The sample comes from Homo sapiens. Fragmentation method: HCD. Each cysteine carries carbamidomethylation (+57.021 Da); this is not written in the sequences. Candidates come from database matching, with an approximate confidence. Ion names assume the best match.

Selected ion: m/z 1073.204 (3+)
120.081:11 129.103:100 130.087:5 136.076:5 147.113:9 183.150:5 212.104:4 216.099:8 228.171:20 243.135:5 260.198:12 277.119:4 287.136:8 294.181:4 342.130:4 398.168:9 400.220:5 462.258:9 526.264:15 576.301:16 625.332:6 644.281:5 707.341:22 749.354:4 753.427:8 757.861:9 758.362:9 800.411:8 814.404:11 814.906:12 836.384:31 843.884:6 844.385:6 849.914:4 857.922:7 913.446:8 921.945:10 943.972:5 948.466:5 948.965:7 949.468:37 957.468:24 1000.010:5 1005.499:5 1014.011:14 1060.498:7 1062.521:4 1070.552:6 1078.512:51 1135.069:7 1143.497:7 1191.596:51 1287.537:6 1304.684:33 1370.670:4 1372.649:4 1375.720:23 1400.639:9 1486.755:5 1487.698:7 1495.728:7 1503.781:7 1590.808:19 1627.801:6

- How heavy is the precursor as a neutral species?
  3216.590 Da, i.e. (m/z − 1.00728) × 3.

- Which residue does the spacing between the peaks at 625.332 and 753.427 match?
  The difference is 128.095, which corresponds to lysine (K), residue mass 128.095.

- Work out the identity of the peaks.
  {"120.081": "immonium F", "129.103": "y1-H2O", "130.087": "y1-NH3", "147.113": "y1", "212.104": "PN internal", "216.099": "SQ internal", "228.171": "b2", "243.135": "LE internal", "260.198": "y2", "277.119": "EF internal", "287.136": "SQA internal", "342.130": "PDE internal", "398.168": "PNGE internal", "400.220": "ISQA internal", "462.258": "y4", "526.264": "PNGEK internal", "576.301": "y5", "625.332": "b6", "707.341": "y6", "749.354": "b14-NH3^2+", "753.427": "b7", "757.861": "b14^2+", "758.362": "b14^2+ M+1", "814.404": "b15^2+", "814.906": "b15^2+ M+1", "836.384": "y7", "857.922": "b16^2+", "921.945": "b17^2+", "949.468": "y8", "957.468": "b18^2+", "1005.499": "b19-NH3^2+", "1014.011": "b19^2+", "1060.498": "y9-H2O", "1070.552": "b20^2+", "1078.512": "y9", "1135.069": "b21^2+", "1191.596": "y10", "1304.684": "y11", "1370.670": "b12", "1375.720": "y12", "1486.755": "y13-NH3", "1495.728": "y27^2+", "1503.781": "y13", "1590.808": "y14", "1627.801": "b15"}

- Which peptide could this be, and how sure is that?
  VKPNGEKPDEFESGISQALLELEMNSDLK
How sure: firm, 99%

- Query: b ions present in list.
  b2, b6, b7, b12, b14, b15, b16, b17, b18, b19, b20 and b21.

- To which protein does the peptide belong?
  Small ribosomal subunit protein eS7 (RPS7, P62081), residues 9 to 37.

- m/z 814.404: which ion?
  m/z 814.404 = b15^2+; the first 15 residues (VKPNGEKPDEFESGI), charge 2+.

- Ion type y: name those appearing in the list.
  y1, y2, y4, y5, y6, y7, y8, y9, y10, y11, y12, y13, y14 and y27.